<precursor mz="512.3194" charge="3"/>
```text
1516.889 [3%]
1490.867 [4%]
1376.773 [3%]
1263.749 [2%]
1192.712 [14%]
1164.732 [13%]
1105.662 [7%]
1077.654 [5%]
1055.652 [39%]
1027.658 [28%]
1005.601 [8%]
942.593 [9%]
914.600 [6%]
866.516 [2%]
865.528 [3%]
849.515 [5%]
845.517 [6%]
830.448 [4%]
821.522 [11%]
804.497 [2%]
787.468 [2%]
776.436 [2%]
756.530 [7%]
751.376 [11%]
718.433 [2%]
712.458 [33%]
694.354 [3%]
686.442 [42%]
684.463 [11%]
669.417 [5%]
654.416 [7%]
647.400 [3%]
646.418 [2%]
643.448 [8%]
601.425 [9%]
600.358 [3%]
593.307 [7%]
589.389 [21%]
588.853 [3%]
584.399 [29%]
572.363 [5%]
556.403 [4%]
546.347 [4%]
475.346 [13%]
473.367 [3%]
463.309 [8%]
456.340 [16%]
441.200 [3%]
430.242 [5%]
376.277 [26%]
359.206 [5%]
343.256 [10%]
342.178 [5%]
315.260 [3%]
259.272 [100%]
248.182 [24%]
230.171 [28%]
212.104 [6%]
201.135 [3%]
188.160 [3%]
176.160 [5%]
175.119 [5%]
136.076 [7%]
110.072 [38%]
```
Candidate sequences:
1. [TMT6plex]-LLQQHPNVK[TMT6plex] [very strong]
Modified residues: a TMT 6/10/11-plex tag on the N-terminus and a TMT 6/10/11-plex tag on K9; Theoretical neutral mass: 1533.9397 Da; Backbone bonds with an ion: 8 of 8; From protein: Uncharacterized peptidase YtmA (ytmA, O34493); Location: 104-112; Measured neutral mass: 1533.936 Da
Matched peaks:
| m/z | ion |
|---|---|
| 110.072 | imm. H |
| 230.171 | tag ion |
| 315.260 | a1 |
| 343.256 | b1 |
| 376.277 | y1 |
| 456.340 | b2 |
| 475.346 | y2 |
| 556.403 | a3 |
| 572.363 | y3-NH3 |
| 584.399 | b3 |
| 589.389 | y3 |
| 669.417 | y4-NH3 |
| 684.463 | a4 |
| 686.442 | y4 |
| 712.458 | b4 |
| 821.522 | a5 |
| 849.515 | b5 |
| 1192.712 | y8 |

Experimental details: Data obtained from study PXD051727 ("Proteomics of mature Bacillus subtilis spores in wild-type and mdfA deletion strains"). Source species: Bacillus subtilis PY79. Digestion protease: trypsin. The mass spectrometer used for acquisition was Orbitrap Fusion.